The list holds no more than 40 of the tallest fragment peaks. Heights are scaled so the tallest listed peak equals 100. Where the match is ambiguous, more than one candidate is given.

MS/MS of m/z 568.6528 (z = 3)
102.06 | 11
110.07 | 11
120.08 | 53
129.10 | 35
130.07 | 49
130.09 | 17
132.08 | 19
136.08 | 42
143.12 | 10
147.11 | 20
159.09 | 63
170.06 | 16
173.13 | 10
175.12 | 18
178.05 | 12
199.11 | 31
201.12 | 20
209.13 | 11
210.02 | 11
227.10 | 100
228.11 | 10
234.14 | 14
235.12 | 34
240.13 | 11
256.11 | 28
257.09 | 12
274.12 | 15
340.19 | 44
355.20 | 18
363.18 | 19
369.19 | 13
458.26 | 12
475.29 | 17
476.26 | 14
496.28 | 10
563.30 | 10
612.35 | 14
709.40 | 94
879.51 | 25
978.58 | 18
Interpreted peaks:
- y1 +K, 147.11
- y2 +S, 234.14
- y4 +QL, 475.29
- y5 +H, 612.35
- y6 +P, 709.40
- y6²⁺, 355.20
- y8 +GI, 879.51
- y9 +V, 978.58
- b2 +WS, 274.12
- y1-H2O, 129.10
- y1-NH3, 130.09
- y4-NH3, 458.26
- b2-H2O, 256.11
- b3-H2O, 369.19
- int(LPE), 340.19
- int(PHQ), 363.18
- int(PEIVG), 496.28
- int(PHQLS), 563.30
- imm(E), 102.06
- imm(H), 110.07
- imm(W), 159.09
Proposed peptides:
1. WSLPEIVGIPHQLSK | 99%
PTMs: none | Precursor mass error: -2.4 ppm | Intensity explained: 51% | Source protein: Leucine-rich repeat-containing protein 37B (LRRC37B, Q96QE4) | Protein positions: 200-214 | Order not fixed by the main ion series: W1-S2, L3-I6, G8-I9, Q12-L13

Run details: Sample organism: Homo sapiens. Recorded for this sample: material: ejaculated spermatozoa. The digestion used trypsin. Fragmented using HCD.